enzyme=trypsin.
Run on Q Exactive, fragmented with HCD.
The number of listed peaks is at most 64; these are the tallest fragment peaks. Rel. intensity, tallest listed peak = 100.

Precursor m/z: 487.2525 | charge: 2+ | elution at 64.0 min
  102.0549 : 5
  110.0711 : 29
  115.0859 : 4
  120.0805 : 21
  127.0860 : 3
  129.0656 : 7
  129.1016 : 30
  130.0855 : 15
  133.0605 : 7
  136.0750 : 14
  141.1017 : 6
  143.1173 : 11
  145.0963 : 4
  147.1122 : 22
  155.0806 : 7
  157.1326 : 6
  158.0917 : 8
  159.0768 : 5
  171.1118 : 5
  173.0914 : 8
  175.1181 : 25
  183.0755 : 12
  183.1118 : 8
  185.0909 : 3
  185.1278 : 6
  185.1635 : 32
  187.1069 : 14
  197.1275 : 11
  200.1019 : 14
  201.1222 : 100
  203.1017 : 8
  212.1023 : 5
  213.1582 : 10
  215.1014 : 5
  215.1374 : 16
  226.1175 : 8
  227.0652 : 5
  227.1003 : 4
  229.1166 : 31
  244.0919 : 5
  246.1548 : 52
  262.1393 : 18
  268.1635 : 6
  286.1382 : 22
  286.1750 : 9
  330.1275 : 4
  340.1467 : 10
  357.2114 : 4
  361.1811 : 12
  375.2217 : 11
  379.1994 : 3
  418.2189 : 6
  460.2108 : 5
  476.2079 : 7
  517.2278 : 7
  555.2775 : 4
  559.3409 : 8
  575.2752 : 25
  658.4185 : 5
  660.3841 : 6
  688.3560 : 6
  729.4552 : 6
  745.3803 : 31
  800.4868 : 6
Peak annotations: y1+ +R at 175.1181; y2+ +A at 246.1548; y3+ +D at 361.1811; y4+ +D at 476.2079; y5+ +V at 575.2752; y6+ +L at 688.3560; y7+ +G at 745.3803; b2+ +DL at 229.1166; b3+ +G at 286.1382; y1-NH3+ at 158.0917; a2+ at 201.1222; internal VDD at 330.1275
Shortlist:
1) DLGLVDDAR	0.99
Formula: C40H68N12O16
Theoretical neutral mass: 972.4876 Da
Bonds covered: 7 of 8
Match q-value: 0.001